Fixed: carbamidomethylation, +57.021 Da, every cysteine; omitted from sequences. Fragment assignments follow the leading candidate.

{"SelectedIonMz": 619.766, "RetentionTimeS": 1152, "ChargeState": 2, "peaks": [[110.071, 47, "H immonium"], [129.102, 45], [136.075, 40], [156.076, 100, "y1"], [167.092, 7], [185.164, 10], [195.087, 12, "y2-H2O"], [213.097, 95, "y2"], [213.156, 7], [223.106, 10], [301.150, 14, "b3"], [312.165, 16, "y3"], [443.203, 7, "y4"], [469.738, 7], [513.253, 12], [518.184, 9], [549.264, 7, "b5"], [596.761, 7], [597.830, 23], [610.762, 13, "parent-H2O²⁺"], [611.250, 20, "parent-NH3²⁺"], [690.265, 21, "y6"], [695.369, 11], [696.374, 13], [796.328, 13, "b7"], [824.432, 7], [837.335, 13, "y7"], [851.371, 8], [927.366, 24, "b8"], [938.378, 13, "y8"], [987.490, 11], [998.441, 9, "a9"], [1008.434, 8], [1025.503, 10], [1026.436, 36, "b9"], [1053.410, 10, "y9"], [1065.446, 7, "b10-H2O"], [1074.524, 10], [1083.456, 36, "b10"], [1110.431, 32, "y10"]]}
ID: KGDTFSCMVGH
Confidence: confident
Mods: only the fixed ones; Matched intensity: 68%; Bonds covered: 9 of 10; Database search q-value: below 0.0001; Observed mass: 1237.517 Da; Termini: one end was not made by the enzyme; Order not shown by the fragments: S6-C7

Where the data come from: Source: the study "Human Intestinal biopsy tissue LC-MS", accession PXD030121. Sample source (organism): Homo sapiens. Sample details: material: colon biopsy tissue; clinical group: severe ulcerative colitis; treatment: none (no infliximab history). The protein sample was treated with trypsin for digestion. How were the spectra acquired? On Orbitrap Exploris 480, using HCD.